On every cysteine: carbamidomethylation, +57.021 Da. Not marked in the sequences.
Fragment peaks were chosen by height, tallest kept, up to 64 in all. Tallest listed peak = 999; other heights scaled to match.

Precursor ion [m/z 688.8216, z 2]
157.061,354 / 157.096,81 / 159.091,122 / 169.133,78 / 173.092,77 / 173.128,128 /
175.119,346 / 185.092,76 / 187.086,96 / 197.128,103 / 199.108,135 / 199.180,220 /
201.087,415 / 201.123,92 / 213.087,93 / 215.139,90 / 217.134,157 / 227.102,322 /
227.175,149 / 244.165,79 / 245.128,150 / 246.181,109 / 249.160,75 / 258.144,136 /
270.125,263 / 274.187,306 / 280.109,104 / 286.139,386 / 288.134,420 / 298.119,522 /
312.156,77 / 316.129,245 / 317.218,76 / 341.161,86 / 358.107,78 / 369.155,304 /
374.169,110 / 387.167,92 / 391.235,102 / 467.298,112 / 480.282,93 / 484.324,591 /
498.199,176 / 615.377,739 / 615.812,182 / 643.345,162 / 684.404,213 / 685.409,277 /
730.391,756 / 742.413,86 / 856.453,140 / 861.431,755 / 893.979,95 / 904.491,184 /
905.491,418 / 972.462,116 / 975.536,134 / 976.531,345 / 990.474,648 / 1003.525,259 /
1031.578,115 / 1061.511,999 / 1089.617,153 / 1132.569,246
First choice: EWAEMDMPVLR 0.99
Modified residues: none
Calculated mass: 1375.6264 Da
Mass error: +1.6 ppm
Explained intensity: 46%
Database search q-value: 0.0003
Protein: Adenosylhomocysteinase (ahcY, O67240)
Neutral mass: 1375.629 Da
Annotation: 1061.511 -> y9; 730.391 -> y6; 861.431 -> y7; 990.474 -> y8; 484.324 -> y4; 298.119 -> b2-H2O; 288.134 -> a2; 201.087 -> int(AE); 175.119 -> y1; 369.155 -> b3-H2O; 316.129 -> b2; 498.199 -> b4-H2O; 159.091 -> immonium W; 972.462 -> y8-H2O; 467.298 -> y4-NH3; 197.128 -> int(PV); 387.167 -> b3; 169.133 -> int(PV-CO); 173.092 -> int(AE-CO)

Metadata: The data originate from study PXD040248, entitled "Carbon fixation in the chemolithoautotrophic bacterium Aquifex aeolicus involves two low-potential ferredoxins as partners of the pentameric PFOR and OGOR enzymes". The sample was obtained from Aquifex aeolicus. The sample: strain: VF5; material: cells; medium: SME mineral medium with thiosulfate under H2/CO2; time: late exponential phase; extract: total protein extract (5% SDS), S-Trap digestion. enzyme=trypsin. Spectra were recorded on Q Exactive using HCD fragmentation.